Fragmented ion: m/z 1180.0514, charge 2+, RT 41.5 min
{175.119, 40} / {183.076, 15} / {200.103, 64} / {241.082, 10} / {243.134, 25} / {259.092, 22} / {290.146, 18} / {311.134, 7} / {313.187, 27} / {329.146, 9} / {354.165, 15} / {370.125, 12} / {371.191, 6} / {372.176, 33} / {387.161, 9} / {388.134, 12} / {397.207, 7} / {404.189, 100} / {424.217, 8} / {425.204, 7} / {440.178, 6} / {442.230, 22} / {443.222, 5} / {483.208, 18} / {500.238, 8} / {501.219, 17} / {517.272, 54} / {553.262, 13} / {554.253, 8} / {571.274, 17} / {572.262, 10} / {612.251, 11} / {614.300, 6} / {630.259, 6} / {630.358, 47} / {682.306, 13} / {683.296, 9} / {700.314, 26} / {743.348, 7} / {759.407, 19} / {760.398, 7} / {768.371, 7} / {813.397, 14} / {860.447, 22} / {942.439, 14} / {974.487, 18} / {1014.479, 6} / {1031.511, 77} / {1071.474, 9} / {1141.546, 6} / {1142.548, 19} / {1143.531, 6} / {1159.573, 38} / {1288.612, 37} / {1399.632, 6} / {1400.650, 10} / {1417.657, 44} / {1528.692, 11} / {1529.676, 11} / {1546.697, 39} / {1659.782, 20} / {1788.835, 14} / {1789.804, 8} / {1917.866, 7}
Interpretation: AQLEEELEEEQGNTELINDR, 99%
Modifications: none; Molecular formula: C96H155N27O42; Calculated monoisotopic mass: 2358.0823 Da; Explained intensity: 87%; Cleavages seen: 18 of 19; Organism: Homo sapiens; Measured neutral mass: 2358.088 Da; Peptide ends: one end was not made by the enzyme; Order taken from the database: A1-Q2
Assignments:
y1 +R 175.119
y2 +D 290.146
y3 +N 404.189
y4 +I 517.272
y5 +L 630.358
y6 +E 759.407
y7 +T 860.447
y8 +N 974.487
y9 +G 1031.511
y10 +Q 1159.573
y11 +E 1288.612
y12 +E 1417.657
y13 +E 1546.697
y14 +L 1659.782
y15 +E 1788.835
y16 +E 1917.866
b2 +AQ 200.103
b3 +L 313.187
b4 +E 442.230
b5 +E 571.274
b6 +E 700.314
b7 +L 813.397
b8 +E 942.439
b9 +E 1071.474
y3-NH3 387.161
y9-NH3 1014.479
y10-NH3 1142.548
y12-H2O 1399.632
y13-H2O 1528.692
y13-NH3 1529.676
b2-NH3 183.076
b4-H2O 424.217
b4-NH3 425.204
b5-H2O 553.262
b6-H2O 682.306
internal-EE-H2O 241.082
internal-LE 243.134
internal-EE 259.092
internal-LEE-H2O 354.165
internal-EEE-H2O 370.125
internal-QLE 371.191
internal-LEE 372.176
internal-EEE 388.134
internal-QLEE 500.238
internal-LEEE 501.219

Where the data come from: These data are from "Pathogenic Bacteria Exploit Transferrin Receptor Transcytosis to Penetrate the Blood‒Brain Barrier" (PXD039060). This sample is of Homo sapiens origin. Protease: trypsin. The peptide ions were fragmented by HCD; the mass spectrometer was Q Exactive HF.